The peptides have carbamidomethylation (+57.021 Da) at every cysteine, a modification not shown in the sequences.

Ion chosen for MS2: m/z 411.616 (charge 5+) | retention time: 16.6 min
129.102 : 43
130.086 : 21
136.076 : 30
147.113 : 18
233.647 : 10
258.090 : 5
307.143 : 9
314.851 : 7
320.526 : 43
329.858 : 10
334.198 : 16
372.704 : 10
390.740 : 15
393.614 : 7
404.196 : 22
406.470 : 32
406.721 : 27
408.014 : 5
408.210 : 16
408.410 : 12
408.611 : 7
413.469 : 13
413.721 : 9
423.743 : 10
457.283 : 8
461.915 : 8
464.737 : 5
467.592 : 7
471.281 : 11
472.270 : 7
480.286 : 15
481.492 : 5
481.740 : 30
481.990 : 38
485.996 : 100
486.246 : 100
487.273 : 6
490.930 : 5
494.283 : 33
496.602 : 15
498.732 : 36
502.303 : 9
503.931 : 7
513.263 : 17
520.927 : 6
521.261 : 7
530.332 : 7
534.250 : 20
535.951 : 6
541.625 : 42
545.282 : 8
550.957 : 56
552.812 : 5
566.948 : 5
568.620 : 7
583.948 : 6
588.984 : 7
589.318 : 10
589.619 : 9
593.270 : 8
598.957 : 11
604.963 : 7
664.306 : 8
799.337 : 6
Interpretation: LSRHVRTHAGERSYPCK
How sure: very high
Modifications: only the fixed ones
Chemical formula: C86H140N32O25S
Monoisotopic mass: 2053.0388 Da
Intensity explained: 34%
Bonds covered: 8 of 16
Protein match: RE1-silencing transcription factor-like isoform X4 (LOC113493546, A0A7E5VGK3)
Position in protein: 352-368
Species: Trichoplusia ni
Neutral mass: 2053.044 Da
Order not shown by the fragments: L1-H4, V5-H8, G10-R12
Annotated peaks: b14³⁺ 550.957; y1-H2O 129.102; y8²⁺ 498.732; b4 494.283; immonium Y 136.076; y3 404.196; y1-NH3 130.086; y9²⁺ 534.250; y1 147.113; parent-NH3⁵⁺ 408.210; b13³⁺ 496.602; parent-NH3⁵⁺ iso1 408.410; b8³⁺ 329.858; y2 307.143; b12³⁺ 467.592; y13³⁺ iso1 521.261; parent-NH3⁵⁺ iso2 408.611; y13³⁺ 520.927; parent-H2O⁵⁺ 408.014

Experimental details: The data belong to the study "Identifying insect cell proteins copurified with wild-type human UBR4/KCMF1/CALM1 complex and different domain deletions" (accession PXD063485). This one is from Trichoplusia ni. Experimental condition: strain: High Five cells; material: purified recombinant human UBR4/KCMF1/CALM1 complex with copurified insect proteins; extract: HisTrap affinity and size-exclusion purification. Digest: trypsin. Spectra from Orbitrap Exploris 480, fragmentation method HCD.